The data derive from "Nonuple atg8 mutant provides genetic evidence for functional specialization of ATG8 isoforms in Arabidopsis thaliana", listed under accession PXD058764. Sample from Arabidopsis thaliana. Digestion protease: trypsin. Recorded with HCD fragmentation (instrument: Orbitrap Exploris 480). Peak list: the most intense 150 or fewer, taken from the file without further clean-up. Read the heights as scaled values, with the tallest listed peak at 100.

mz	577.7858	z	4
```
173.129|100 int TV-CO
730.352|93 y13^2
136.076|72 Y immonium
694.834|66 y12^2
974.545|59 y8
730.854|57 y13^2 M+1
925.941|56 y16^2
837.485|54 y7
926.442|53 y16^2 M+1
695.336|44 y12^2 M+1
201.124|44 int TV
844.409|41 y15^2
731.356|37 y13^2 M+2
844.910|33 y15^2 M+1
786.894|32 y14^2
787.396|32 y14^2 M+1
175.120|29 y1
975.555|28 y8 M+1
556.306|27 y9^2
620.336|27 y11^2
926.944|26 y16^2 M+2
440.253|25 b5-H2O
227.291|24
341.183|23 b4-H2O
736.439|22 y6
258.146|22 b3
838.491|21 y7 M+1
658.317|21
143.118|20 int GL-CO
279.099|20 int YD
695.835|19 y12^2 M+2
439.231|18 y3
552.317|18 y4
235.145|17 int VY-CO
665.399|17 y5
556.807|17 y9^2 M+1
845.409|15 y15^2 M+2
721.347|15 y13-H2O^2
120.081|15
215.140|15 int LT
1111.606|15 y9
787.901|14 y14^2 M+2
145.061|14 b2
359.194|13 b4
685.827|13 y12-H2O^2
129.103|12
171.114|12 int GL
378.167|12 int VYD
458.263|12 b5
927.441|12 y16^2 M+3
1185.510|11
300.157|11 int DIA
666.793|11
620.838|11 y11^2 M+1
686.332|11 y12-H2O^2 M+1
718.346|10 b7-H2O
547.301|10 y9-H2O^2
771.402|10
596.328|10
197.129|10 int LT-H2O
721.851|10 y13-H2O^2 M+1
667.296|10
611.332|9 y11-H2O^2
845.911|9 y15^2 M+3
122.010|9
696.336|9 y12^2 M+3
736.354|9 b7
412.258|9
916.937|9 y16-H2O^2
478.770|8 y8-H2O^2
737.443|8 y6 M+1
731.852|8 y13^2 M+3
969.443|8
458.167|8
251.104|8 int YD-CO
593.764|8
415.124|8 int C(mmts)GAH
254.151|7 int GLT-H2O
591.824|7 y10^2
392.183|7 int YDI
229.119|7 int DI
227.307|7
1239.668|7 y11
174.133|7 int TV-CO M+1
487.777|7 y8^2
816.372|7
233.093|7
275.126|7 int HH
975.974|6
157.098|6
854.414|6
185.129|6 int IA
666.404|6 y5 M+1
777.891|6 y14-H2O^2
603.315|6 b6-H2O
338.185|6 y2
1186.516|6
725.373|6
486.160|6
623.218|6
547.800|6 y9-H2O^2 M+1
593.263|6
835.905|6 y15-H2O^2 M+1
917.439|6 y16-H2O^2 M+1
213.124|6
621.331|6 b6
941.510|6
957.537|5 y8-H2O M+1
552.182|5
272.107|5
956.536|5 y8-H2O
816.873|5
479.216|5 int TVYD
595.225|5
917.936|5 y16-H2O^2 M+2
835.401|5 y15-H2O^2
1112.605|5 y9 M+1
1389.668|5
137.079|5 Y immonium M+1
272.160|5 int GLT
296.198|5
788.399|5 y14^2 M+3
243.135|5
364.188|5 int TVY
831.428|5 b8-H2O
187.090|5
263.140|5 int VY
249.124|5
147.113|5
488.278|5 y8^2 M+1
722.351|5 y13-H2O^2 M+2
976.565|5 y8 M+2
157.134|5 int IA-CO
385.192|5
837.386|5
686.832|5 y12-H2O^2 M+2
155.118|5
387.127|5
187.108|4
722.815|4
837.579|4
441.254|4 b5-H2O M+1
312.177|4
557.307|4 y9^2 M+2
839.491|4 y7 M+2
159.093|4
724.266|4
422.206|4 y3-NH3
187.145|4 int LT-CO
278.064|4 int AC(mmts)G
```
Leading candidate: SGLTVYDIAC(mmts)GAHHTALLTYR (prob. 0.99)
PTMs: methylthio (MMTS) blocking on C10
Formula: C101H158N28O30S2
Precursor error: +0.0 ppm
Intensity explained: 84%
Cleavages seen: 19 of 20
Stretches of unproven order: S1-G2